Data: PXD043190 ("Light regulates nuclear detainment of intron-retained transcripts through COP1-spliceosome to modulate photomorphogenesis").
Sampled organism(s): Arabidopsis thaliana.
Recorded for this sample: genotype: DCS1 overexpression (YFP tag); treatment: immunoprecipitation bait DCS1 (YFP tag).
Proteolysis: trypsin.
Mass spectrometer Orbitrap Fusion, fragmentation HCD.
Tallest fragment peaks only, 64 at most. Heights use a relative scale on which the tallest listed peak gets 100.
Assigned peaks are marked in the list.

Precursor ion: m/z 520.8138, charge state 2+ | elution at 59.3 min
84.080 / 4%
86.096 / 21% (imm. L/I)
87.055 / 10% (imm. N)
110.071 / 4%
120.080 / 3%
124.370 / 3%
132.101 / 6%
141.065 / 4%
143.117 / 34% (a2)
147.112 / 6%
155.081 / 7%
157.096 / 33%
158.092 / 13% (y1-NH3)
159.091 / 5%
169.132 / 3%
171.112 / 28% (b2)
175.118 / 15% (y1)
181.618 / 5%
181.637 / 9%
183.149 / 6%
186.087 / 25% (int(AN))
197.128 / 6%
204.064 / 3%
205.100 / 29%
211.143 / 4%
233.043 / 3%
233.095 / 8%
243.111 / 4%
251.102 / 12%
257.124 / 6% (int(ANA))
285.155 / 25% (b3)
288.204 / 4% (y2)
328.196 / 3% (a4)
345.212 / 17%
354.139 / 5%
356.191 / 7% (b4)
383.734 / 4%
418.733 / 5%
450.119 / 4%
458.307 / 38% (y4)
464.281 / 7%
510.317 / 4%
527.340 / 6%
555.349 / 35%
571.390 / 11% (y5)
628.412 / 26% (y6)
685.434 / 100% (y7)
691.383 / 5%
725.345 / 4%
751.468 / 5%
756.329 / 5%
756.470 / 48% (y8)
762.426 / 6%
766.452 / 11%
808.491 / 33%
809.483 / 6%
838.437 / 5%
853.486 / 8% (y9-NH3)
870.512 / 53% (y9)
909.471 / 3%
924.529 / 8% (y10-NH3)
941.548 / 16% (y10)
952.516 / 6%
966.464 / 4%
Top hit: VANAGGIGLLR, 99%
PTMs: none
Precursor mass error: -0.7 ppm
Intensity explained: 59%
Cleavages seen: 9 of 10
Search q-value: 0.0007
Observed mass: 1039.613 Da
Specificity: one end was not made by the enzyme
Order not shown by the fragments: G8-L9